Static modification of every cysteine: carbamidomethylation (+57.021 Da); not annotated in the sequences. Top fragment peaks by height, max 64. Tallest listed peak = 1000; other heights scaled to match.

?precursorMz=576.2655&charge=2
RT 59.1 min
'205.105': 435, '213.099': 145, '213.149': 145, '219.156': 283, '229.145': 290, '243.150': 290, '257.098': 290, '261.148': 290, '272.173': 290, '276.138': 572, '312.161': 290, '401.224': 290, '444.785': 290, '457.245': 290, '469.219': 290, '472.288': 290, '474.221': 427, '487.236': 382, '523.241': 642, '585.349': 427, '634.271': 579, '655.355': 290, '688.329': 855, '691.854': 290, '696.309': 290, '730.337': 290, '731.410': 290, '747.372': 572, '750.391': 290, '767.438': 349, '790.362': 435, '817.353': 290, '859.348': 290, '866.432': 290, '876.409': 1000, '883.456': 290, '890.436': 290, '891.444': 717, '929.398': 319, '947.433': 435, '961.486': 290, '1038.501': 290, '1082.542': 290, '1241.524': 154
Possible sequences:
1) LM[+15.9949]MNQLEAW (uncertain, 50%)
2) LMM[+15.9949]NQLEAW (uncertain, 45%)
Too few site-determining ions to place the modification firmly.
Assignments, assuming the first:
b7 876.409
y7 891.444
b5 634.271
y2 276.138
b6 747.372
y1 205.105
b8 947.433
int. MNQL 487.236
b8-H2O 929.398
b7-NH3 859.348
b6-NH3 730.337
b8-CH4SO 883.456

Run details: The digestion used trypsin.